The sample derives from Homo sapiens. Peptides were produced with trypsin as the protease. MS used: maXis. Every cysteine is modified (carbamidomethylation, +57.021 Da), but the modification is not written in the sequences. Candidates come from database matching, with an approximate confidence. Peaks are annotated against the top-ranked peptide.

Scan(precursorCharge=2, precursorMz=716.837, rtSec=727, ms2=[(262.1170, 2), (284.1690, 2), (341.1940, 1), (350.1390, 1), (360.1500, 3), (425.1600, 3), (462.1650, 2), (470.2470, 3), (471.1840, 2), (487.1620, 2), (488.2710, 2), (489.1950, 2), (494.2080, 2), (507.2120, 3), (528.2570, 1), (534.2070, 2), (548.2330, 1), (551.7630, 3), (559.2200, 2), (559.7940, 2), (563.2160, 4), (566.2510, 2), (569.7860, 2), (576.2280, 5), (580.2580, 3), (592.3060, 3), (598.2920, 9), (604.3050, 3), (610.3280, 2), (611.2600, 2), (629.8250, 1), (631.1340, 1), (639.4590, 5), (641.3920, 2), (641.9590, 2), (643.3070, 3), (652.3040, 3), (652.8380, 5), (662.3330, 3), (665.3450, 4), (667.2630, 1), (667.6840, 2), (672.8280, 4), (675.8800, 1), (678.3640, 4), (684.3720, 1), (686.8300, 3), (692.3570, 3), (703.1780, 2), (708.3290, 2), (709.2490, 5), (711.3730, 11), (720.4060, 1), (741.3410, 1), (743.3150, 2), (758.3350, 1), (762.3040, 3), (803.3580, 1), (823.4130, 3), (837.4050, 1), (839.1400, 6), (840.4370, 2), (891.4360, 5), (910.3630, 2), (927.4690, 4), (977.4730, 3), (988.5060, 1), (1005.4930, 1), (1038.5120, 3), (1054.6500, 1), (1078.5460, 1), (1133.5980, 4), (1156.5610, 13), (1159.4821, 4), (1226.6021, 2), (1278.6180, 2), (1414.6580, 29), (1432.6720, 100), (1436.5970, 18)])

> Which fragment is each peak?
- 284.1690: y2 +KH
- 341.1940: y3 +G
- 598.2920: y5 +QE
- 711.3730: y6 +L
- 528.2570: y9^2 +ESQ
- 1156.5610: y10 +T
- 507.2120: b4
- 569.7860: y10-18^2
- 643.3070: y11-18^2
- 360.1500: b3-18
- 489.1950: b4-18
- 576.2280: b5-18
- 708.3290: parent-17^2
- 1432.6720: parent

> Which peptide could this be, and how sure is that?
* EFTESQLQEGKH, probability 0.99

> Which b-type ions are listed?
b4.

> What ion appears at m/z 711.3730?
The identity of the m/z 711.3730 peak is y6: the last 6 residues (LQEGKH), charge 1+.